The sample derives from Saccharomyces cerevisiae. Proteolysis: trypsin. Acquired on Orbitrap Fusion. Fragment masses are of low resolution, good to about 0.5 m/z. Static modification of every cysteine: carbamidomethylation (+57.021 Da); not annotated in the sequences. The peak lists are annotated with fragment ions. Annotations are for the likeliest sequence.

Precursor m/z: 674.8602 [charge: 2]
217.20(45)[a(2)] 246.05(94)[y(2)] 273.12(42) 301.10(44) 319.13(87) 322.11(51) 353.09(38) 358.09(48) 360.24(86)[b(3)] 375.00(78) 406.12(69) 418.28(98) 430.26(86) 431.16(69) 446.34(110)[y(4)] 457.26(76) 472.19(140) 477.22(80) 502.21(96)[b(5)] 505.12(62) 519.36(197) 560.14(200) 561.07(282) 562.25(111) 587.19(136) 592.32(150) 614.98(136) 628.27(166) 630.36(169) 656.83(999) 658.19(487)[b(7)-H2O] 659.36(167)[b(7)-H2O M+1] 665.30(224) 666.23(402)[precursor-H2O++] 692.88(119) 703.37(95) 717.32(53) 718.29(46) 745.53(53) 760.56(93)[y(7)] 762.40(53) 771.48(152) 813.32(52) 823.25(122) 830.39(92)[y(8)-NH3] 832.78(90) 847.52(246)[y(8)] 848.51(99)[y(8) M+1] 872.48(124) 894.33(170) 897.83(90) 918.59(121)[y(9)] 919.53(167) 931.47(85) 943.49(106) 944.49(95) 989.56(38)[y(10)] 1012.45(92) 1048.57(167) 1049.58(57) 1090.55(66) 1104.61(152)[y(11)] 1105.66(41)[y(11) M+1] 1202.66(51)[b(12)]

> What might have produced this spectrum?
MLDAASSQVSIVK
Confidence in the match: 99%

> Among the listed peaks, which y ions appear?
y2, y4, y7, y8, y9, y10 and y11.

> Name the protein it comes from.
Transcription regulatory protein SNF12 (SNF12, P53628), residues 368 to 380.

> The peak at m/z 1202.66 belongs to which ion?
m/z 1202.66 is labelled b(12), which refers to the first 12 residues (MLDAASSQVSIV), charge 1+.